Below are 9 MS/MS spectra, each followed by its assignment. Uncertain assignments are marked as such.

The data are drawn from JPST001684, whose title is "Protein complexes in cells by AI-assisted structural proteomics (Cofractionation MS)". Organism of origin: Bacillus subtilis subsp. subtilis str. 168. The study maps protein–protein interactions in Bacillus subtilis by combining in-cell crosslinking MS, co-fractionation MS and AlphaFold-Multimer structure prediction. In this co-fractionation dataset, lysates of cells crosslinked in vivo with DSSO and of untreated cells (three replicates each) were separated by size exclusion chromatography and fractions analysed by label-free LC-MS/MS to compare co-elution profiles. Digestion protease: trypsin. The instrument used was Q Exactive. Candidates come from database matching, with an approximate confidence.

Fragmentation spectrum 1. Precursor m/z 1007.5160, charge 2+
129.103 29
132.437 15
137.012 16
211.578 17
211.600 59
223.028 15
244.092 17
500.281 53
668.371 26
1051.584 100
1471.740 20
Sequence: QDVEAYEKPASKPAPQQK
How sure: 0.60
Ions assigned: y10 at 1051.584 | y4 at 500.281 | y1-H2O at 129.103 | y6 at 668.371 | b2 at 244.092

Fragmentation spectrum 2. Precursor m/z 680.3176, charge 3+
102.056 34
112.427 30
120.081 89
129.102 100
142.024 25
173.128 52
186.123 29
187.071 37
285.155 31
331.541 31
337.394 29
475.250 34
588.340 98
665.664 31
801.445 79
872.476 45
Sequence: SDFKMDEGEGAANVIDAAAK
How sure: 0.60
Ions assigned: y1-H2O at 129.102 | y6 at 588.340 | immonium F at 120.081 | y8 at 801.445 | y9 at 872.476 | int EG at 187.071 | y5 at 475.250 | immonium E at 102.056 | int ANV at 285.155

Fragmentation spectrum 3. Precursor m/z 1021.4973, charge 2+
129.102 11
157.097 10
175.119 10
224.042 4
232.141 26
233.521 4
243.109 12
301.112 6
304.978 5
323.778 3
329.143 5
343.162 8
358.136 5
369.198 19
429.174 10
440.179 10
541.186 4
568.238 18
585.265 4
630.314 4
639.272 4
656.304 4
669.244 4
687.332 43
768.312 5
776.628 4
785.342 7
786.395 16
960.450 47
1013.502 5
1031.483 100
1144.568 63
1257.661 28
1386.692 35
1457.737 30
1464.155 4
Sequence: GVADNQAEIIAC[+71.0371]VGNFHGR
How sure: 0.90
Source protein: Ornithine aminotransferase (rocD, P38021)
Ions assigned: y9 at 1031.483 | y10 at 1144.568 | y8 at 960.450 | y6 at 687.332 | y12 at 1386.692 | y13 at 1457.737 | y11 at 1257.661 | y2 at 232.141 | y3 at 369.198 | b6-NH3 at 568.238 | y7 at 786.395 | int NQ at 243.109 | a2 at 129.102 | y1 at 175.119 | int ADNQ at 429.174 | b2 at 157.097 | b5-NH3 at 440.179 | b4 at 343.162 | b8 at 785.342 | b8-NH3 at 768.312 | int DNQ at 358.136 | b7-NH3 at 639.272 | y5 at 630.314 | b7 at 656.304 | b6 at 585.265

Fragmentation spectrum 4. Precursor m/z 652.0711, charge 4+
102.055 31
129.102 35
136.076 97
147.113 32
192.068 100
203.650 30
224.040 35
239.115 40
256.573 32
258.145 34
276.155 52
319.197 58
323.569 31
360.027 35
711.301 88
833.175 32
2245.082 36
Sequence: THQSQEVISAYQDLTKEELEEK
How sure: 0.60
Ions assigned: immonium Y at 136.076 | b6 at 711.301 | y2 at 276.155 | b2 at 239.115 | y1-H2O at 129.102 | y2-H2O at 258.145 | y1 at 147.113 | immonium E at 102.055

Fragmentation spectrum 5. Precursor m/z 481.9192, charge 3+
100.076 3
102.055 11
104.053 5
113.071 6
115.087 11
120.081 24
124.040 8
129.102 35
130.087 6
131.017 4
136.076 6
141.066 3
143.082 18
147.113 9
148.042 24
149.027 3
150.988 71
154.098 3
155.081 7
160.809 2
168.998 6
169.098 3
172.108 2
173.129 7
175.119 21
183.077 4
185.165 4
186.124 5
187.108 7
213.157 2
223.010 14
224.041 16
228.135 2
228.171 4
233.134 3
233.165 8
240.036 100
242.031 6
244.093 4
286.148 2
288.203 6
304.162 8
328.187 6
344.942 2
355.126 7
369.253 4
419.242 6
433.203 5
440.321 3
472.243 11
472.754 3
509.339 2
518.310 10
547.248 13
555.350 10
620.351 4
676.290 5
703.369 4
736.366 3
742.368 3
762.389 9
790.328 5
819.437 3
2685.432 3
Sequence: VKVLDVNENEER
How sure: 0.90
Calculated mass: 1442.7365 Da
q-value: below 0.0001
Source protein: Small ribosomal subunit protein bS1 homolog (ypfD, P38494)
Ions assigned: y1 at 175.119 | y4 at 547.248 | immonium E at 102.055 | b5 at 555.350 | y2 at 304.162 | y5 at 676.290 | y3 at 433.203 | y6 at 790.328 | b2 at 228.171 | b4 at 440.321 | y2-H2O at 286.148

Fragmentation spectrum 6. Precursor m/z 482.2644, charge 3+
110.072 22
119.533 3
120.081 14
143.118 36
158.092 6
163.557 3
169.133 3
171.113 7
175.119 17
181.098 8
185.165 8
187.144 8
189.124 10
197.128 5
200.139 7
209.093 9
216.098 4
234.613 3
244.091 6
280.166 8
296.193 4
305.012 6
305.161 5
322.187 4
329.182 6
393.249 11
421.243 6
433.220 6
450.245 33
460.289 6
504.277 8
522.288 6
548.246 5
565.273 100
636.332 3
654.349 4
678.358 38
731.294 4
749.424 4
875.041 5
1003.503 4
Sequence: EPVLTNIIDQFR
How sure: 0.99
Calculated mass: 1443.7722 Da
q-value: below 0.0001
Source protein: Uncharacterized protein YddK (yddK, P96648)
Ions assigned: y4 at 565.273 | y5 at 678.358 | y3 at 450.245 | y1 at 175.119 | immonium F at 120.081 | b2-H2O at 209.093 | y1-NH3 at 158.092 | b5-H2O at 522.288 | int LTN at 329.182 | b4-H2O at 421.243 | int DQ at 244.091 | y3-NH3 at 433.220 | int PV at 197.128 | y4-NH3 at 548.246 | y2-NH3 at 305.161 | y2 at 322.187 | b6 at 654.349 | b7-H2O at 749.424 | int TN at 216.098 | b6-H2O at 636.332 | int PV-CO at 169.133

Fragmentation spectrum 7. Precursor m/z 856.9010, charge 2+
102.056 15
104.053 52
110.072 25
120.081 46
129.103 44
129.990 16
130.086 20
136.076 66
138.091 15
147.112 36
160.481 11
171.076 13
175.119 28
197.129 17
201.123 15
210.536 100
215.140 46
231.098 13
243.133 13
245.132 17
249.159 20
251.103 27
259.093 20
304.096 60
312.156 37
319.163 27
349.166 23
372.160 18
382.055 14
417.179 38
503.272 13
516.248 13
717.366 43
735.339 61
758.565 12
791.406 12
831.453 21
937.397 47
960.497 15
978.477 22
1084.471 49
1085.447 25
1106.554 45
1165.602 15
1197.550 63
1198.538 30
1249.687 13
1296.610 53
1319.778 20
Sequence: GDMIVLFSDGVTEC[+71.0371]R
How sure: 0.90
Source protein: Phosphoserine phosphatase RsbU (rsbU, P40399)
Ions assigned: y10 at 1197.550 | y6 at 735.339 | b3 at 304.096 | y11 at 1296.610 | immonium M at 104.053 | y9 at 1084.471 | y8 at 937.397 | immonium F at 120.081 | b4 at 417.179 | y1 at 175.119 | y2 at 349.166 | b9 at 978.477 | immonium E at 102.056 | b5 at 516.248

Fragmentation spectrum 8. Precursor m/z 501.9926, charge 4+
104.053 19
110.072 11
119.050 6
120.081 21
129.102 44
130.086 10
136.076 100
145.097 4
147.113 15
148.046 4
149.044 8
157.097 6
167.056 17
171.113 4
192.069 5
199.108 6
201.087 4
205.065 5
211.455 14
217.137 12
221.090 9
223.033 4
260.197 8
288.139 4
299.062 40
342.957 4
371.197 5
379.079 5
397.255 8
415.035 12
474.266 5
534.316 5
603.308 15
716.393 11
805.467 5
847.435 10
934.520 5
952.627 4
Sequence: YGYPTADGM[Oxidation]VESALHHIK
How sure: 0.90
Calculated mass: 2003.9411 Da
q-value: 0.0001
Source protein: 4-hydroxy-3-methylbut-2-en-1-yl diphosphate synthase (flavodoxin) (ispG, P54482)
Ions assigned: immonium Y at 136.076 | y1-H2O at 129.102 | immonium M at 104.053 | y1 at 147.113 | immonium H at 110.072 | y1-NH3 at 130.086 | b2 at 221.090 | y2 at 260.197 | y3 at 397.255 | int PT at 199.108 | y7 at 805.467 | int GM[Oxidation] at 205.065 | y4 at 534.316 | int PT-CO at 171.113

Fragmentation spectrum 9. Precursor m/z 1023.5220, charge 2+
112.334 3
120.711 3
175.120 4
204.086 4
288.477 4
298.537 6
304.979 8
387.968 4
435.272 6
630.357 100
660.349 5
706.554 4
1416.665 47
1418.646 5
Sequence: VSFDVEQGARGAQAANVQKA
How sure: 0.60
Ions assigned: y6 at 630.357 | b14 at 1416.665